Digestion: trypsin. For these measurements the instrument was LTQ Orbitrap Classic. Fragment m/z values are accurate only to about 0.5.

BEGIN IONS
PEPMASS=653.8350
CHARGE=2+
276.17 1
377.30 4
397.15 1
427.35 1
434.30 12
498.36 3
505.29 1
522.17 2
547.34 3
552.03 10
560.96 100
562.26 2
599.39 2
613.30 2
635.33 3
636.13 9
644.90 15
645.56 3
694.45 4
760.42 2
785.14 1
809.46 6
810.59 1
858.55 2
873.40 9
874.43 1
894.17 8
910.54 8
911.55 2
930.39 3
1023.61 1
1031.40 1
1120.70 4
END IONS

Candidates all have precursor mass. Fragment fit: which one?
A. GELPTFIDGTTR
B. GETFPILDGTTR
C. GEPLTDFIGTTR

C
Tally of matched b and y ions: 13 for A, 9 for B and 17 for C.

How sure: firm, 99%
Labelled peaks: 377.30 y3; 434.30 y4; 498.36 b5; 547.34 y5; 552.03 y10-18^2; 560.96 y10^2; 613.30 b6; 644.90 precursor-18^2; 694.45 y6; 760.42 b7; 809.46 y7; 810.59 y7+i; 873.40 b8; 874.43 b8+i; 910.54 y8; 911.55 y8+i; 930.39 b9; 1120.70 y10